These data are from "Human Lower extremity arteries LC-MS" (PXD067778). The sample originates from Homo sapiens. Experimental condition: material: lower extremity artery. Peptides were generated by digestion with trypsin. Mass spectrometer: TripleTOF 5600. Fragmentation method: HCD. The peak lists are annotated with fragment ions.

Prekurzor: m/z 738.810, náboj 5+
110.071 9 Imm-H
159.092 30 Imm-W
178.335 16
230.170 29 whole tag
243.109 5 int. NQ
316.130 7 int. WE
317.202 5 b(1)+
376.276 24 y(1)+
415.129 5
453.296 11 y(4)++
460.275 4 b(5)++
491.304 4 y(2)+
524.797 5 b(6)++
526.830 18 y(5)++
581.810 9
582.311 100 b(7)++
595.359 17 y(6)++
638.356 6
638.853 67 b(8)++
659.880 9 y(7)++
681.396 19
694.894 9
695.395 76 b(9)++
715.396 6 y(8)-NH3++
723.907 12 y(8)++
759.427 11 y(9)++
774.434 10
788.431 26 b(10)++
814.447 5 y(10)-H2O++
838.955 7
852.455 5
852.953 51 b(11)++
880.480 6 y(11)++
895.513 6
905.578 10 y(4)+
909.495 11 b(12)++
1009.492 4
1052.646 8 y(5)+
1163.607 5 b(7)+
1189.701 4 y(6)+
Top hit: (tmt)-SMGGK(tmt)EDLIWELLNQAQEHFGK(tmt)DK(tmt) [99%]
Modifications: a TMT 6/10/11-plex tag on the N-terminus, a TMT 6/10/11-plex tag on K5, a TMT 6/10/11-plex tag on K22 and a TMT 6/10/11-plex tag on K24; Molecular formula: C154[13C]16H269N37[15N]4O47S; Calculated mass: 3689.0058 Da; Bonds covered: 18 of 23; From protein: Serotransferrin (TF, P02787); Residues: 274-297; Protein's organism: Homo sapiens; Order not fixed by the main ion series: M2-K5, N14-Q15, G21-K22